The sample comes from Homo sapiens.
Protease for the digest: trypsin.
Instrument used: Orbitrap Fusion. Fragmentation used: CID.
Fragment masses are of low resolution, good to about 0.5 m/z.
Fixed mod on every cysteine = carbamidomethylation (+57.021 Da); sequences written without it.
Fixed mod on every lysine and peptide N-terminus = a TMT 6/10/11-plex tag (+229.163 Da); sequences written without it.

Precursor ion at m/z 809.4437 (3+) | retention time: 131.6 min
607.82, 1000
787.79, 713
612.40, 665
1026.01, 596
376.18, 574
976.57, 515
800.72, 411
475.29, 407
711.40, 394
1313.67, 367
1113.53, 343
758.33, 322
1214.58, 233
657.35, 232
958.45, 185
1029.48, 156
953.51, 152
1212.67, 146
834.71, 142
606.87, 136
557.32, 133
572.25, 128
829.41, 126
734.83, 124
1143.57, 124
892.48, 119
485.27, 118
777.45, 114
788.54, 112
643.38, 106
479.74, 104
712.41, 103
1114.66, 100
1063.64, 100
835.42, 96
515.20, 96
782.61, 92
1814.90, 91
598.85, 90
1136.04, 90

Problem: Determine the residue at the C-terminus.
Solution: K, lysine.

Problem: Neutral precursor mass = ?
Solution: Multiplying (m/z − 1.00728) by 3 gives a neutral mass of 2425.309 Da.

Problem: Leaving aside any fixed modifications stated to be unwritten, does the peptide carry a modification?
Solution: Nope.

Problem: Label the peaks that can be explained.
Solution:
376.18  y1 +K
475.29  y2 +V
612.40  y3 +H
711.40  y4 +V
953.51  y6 +EI
1113.53  y7 +C
1212.67  y8 +V
606.87  y8^2
734.83  y11^2 +ANA
834.71  y13^2 +AE
892.48  y14^2 +D
1063.64  y18^2
485.27  b3 +ALA
643.38  b5 +SA
758.33  b6 +D
829.41  b7 +A
958.45  b8 +E
479.74  b8^2
1029.48  b9 +A
515.20  b9^2
1143.57  b10 +N
1214.58  b11 +A
607.82  b11^2
1313.67  b12 +V
657.35  b12^2
1814.90  b16
976.57  b17^2 +H
1026.01  b18^2 +V
598.85  b11-H2O^2
557.32  y7^2 or y13^3
572.25  b4 or b10^2
712.41  y4 iso1
1114.66  y7 iso1

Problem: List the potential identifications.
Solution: ALASADAEANAVCEIVHVK - 0.99

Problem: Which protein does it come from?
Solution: Rho guanine nucleotide exchange factor TIAM1 (TIAM1, Q13009), residues 1344 to 1362.

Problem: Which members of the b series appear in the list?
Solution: b3, b5, b6, b7, b8, b9, b10, b11, b12, b16, b17 and b18.

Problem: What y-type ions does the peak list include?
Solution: y1, y2, y3, y4, y6, y7, y8, y11, y13, y14 and y18.